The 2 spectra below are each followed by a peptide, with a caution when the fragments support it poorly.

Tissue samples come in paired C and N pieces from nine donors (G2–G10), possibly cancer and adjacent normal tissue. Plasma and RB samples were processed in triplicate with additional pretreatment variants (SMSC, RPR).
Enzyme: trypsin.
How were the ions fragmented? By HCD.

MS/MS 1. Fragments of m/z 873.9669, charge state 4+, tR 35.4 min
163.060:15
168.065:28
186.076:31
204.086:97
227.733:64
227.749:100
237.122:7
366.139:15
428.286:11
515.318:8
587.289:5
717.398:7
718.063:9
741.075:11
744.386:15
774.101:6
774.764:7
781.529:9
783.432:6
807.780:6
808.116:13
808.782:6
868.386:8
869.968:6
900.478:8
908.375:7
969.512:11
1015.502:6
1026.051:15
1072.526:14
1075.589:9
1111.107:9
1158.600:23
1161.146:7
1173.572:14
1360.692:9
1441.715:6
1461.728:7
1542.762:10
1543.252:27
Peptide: TSPQQKLIIVEGCQRQGAIVAVTGDGVNDSPALK
Reliability: 90%
Molecular formula: C149H254N44O50S
Bonds covered: 12 of 33
Peak labels:
163.060:15 [unknown]
168.065:28 [unknown]
186.076:31 [unknown]
204.086:97 [unknown]
227.733:64 [unknown]
227.749:100 [unknown]
237.122:7 [unknown]
366.139:15 [unknown]
428.286:11 [y4]
515.318:8 [y5]
587.289:5 [y12^2]
717.398:7 [b20^3]
718.063:9 [unknown]
741.075:11 [b21^3]
744.386:15 [y7]
774.101:6 [b22^3]
774.764:7 [unknown]
781.529:9 [unknown]
783.432:6 [b7]
807.780:6 [b23^3]
808.116:13 [b23^3 M+1]
808.782:6 [unknown]
868.386:8 [unknown]
869.968:6 [unknown]
900.478:8 [y9]
908.375:7 [unknown]
969.512:11 [b18^2]
1015.502:6 [y10]
1026.051:15 [b19^2]
1072.526:14 [y11]
1075.589:9 [b20^2]
1111.107:9 [b21^2]
1158.600:23 [unknown]
1161.146:7 [unknown]
1173.572:14 [y12]
1360.692:9 [unknown]
1441.715:6 [unknown]
1461.728:7 [unknown]
1542.762:10 [unknown]
1543.252:27 [unknown]

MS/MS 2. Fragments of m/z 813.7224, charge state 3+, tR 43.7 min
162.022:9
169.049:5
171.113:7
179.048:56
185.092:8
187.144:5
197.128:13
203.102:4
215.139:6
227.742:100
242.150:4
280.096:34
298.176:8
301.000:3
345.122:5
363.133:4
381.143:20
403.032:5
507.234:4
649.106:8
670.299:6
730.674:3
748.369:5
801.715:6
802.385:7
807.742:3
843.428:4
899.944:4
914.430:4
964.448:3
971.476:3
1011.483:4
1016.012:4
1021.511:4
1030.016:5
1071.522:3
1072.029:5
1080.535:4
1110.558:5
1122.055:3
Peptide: LTTPTYGDLNHLVSATMSGVTTC(+57.02)
Reliability: 60%
Peak labels:
162.022:9 [unknown]
169.049:5 [unknown]
171.113:7 [unknown]
179.048:56 [y1]
185.092:8 [int(TT-18)]
187.144:5 [a2]
197.128:13 [b2-18]
203.102:4 [int(TT)]
215.139:6 [b2]
227.742:100 [unknown]
242.150:4 [unknown]
280.096:34 [y2]
298.176:8 [b3-18]
301.000:3 [unknown]
345.122:5 [unknown]
363.133:4 [y3-18]
381.143:20 [y3]
403.032:5 [unknown]
507.234:4 [unknown]
649.106:8 [unknown]
670.299:6 [unknown]
730.674:3 [unknown]
748.369:5 [b14-17^2]
801.715:6 [unknown]
802.385:7 [unknown]
807.742:3 [unknown]
843.428:4 [unknown]
899.944:4 [b17-17^2]
914.430:4 [unknown]
964.448:3 [unknown]
971.476:3 [b19-18^2]
1011.483:4 [unknown]
1016.012:4 [unknown]
1021.511:4 [unknown]
1030.016:5 [b20^2]
1071.522:3 [b21-18^2]
1072.029:5 [b21-17^2]
1080.535:4 [b21^2]
1110.558:5 [unknown]
1122.055:3 [b22-18^2]